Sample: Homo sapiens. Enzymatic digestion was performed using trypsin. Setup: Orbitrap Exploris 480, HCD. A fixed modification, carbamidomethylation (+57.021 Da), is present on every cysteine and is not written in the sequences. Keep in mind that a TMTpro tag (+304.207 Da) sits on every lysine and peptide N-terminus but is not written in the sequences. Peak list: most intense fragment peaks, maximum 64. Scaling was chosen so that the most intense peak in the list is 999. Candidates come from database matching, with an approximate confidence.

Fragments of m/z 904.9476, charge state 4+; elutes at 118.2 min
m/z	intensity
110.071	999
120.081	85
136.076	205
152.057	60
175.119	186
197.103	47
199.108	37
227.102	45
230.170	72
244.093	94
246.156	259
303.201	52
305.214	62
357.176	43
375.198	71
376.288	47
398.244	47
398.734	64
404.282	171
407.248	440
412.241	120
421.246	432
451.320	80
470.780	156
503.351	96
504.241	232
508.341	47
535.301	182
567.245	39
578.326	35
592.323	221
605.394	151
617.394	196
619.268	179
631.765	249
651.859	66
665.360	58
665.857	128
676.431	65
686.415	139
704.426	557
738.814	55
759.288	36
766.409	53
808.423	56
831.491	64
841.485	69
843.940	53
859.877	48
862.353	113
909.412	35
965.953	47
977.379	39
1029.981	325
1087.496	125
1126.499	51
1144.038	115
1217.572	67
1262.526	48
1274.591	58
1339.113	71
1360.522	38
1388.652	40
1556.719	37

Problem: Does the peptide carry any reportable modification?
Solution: No modification to report.

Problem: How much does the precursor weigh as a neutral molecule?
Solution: Neutral mass = 4 × (m/z − 1.00728) = 3615.761 Da.

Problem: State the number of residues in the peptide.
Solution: 29 residues long.

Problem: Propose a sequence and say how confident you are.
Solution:
#1 VVNSHVENFLDGALVLEVDERDQDDEEAR | 0.99

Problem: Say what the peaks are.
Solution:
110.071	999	Imm-H
120.081	85	Imm-F
136.076	205	?
152.057	60	?
175.119	186	y1
197.103	47	?
199.108	37	?
227.102	45	?
230.170	72	?
244.093	94	internal EN
246.156	259	y2
303.201	52	?
305.214	62	tag ion
357.176	43	internal LDGA
375.198	71	y3
376.288	47	a1
398.244	47	?
398.734	64	?
404.282	171	b1
407.248	440	?
412.241	120	b5-H2O²⁺
421.246	432	b5²⁺
451.320	80	?
470.780	156	b6²⁺
503.351	96	b2
504.241	232	y4
508.341	47	?
535.301	182	b7²⁺
567.245	39	y9²⁺
578.326	35	?
592.323	221	b8²⁺
605.394	151	?
617.394	196	b3
619.268	179	y5
631.765	249	y10²⁺
651.859	66	?
665.360	58	?
665.857	128	b9²⁺
676.431	65	a4
686.415	139	b4-H2O
704.426	557	b4
738.814	55	y12²⁺
759.288	36	?
766.409	53	?
808.423	56	b12²⁺
831.491	64	?
841.485	69	b5
843.940	53	b13²⁺
859.877	48	y14²⁺
862.353	113	y7
909.412	35	y15²⁺
965.953	47	y16²⁺
977.379	39	y8
1029.981	325	y18²⁺
1087.496	125	y19²⁺
1126.499	51	?
1144.038	115	y20²⁺
1217.572	67	y21²⁺
1262.526	48	y10
1274.591	58	y22²⁺
1339.113	71	y23²⁺
1360.522	38	y11-NH3
1388.652	40	y24²⁺
1556.719	37	?

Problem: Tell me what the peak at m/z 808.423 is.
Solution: The peak at m/z 808.423 belongs to b12²⁺, i.e. the first 12 residues (VVNSHVENFLDG), charge 2+.

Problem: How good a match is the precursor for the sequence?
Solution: The m/z calculates to 904.9476, so the error is 0.0 ppm.

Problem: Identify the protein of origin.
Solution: Sodium/calcium exchanger 1 (SLC8A1, P32418), residues 295 to 323.